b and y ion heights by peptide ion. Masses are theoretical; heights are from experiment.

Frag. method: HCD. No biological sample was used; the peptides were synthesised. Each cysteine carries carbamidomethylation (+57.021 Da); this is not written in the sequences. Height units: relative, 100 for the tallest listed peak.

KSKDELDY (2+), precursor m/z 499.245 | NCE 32
182.081 = 100 "y1"
216.134 = 11 "b2"
294.653 = 1 "b5²⁺"
297.108 = 57 "y2"
344.229 = 8 "b3"
351.195 = 4 "b6²⁺"
408.709 = 30 "b7²⁺"
459.256 = 10 "b4"
588.299 = 18 "b5"
701.383 = 36 "b6"
782.357 = 7 "y6"
816.410 = 51 "b7"
869.389 = 25 "y7"

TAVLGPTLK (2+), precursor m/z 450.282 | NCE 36
147.113 = 8 "y1"
173.092 = 100 "b2"
229.652 = 1 "y4²⁺"
260.197 = 21 "y2"
272.160 = 19 "b3"
314.705 = 1 "y6²⁺"
361.245 = 5 "y3"
385.245 = 1 "b4"
458.297 = 31 "y4"
515.319 = 90 "y5"
539.319 = 1 "b6"
628.403 = 68 "y6"
727.471 = 33 "y7"
798.508 = 6 "y8"

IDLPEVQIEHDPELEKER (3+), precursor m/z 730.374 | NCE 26
175.119 = 1 "y1"
229.118 = 23 "b2"
342.202 = 11 "b3"
432.257 = 1 "y3"
439.255 = 1 "b4"
450.743 = 9 "y7²⁺"
508.256 = 1 "y8²⁺"
561.299 = 1 "y4"
568.298 = 1 "b5"
576.786 = 2 "y9²⁺"
641.307 = 2 "y10²⁺"
645.322 = 1 "b11²⁺"
667.366 = 1 "b6"
674.383 = 1 "y5"
697.849 = 3 "y11²⁺"
761.878 = 6 "y12²⁺"
795.425 = 1 "b7"
811.413 = 8 "y13²⁺"
875.934 = 9 "y14²⁺"
900.479 = 10 "y7"
924.460 = 100 "y15²⁺"
981.002 = 14 "y16²⁺"
1015.505 = 2 "y8"
1038.516 = 17 "y17²⁺"
1152.564 = 2 "y9"
1281.607 = 2 "y10"
1289.637 = 1 "b11"